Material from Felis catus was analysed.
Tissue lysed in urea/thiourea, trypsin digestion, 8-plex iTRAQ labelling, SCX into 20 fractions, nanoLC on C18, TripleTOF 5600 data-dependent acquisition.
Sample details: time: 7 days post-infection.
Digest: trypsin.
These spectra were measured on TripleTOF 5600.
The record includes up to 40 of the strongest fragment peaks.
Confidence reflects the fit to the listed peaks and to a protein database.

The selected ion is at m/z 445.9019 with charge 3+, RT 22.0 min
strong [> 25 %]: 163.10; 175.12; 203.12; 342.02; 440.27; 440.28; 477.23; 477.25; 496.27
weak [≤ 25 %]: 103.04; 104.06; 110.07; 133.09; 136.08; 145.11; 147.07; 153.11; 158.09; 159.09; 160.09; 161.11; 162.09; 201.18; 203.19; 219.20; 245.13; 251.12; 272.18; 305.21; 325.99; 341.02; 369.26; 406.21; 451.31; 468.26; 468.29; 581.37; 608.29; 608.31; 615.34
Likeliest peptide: (+304.21)-IYFMAGSSR
Chance of being right: 99%
Also possible: none close
Formula: C53[13C]7H94N15[15N]O16S
Bonds covered: 5 of 8
From protein: Histidine kinase/HSP90-like ATPase domain-containing protein (HSP90B1, A0ABI7Y6C6)
Position in protein: 538-546
Annotated peaks:
477.23 y5
175.12 y1
608.29 y6
136.08 imm(Y)
305.21 cleaved tag
158.09 y1-17
406.21 y4
245.13 y2-17
581.37 b2
104.06 imm(M)